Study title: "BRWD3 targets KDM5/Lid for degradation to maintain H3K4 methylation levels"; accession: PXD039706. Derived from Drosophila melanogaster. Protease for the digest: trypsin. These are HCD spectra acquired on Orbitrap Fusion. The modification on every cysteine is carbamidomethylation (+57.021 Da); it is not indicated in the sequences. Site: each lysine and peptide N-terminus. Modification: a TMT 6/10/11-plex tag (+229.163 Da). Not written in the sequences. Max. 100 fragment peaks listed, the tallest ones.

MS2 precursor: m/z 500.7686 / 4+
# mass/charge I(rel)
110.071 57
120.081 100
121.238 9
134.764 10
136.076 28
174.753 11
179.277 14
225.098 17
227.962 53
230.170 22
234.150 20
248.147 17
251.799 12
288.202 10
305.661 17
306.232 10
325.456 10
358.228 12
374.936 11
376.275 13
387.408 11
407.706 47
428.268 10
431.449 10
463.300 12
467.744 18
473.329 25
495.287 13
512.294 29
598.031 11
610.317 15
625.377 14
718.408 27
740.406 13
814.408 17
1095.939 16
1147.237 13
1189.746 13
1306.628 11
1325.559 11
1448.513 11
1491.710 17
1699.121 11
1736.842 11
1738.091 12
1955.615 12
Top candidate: QHDFGFVSLDISHIR (prob. 99%)
Molecular formula: C88[13C]4H139N24[15N]O25
Cleavages seen: 8 of 14
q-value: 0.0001
Organism: Drosophila melanogaster
What each peak is: y2 (288.202); y4 (512.294); y5 (625.377); y6 (740.406); b1 (358.228); b2 (495.287); b2^2 (248.147); b3 (610.317); b3^2 (305.661); b5 (814.408); b5^2 (407.706); int(SH) (225.098); imm. H (110.071); imm. F (120.081); cleaved tag (230.170)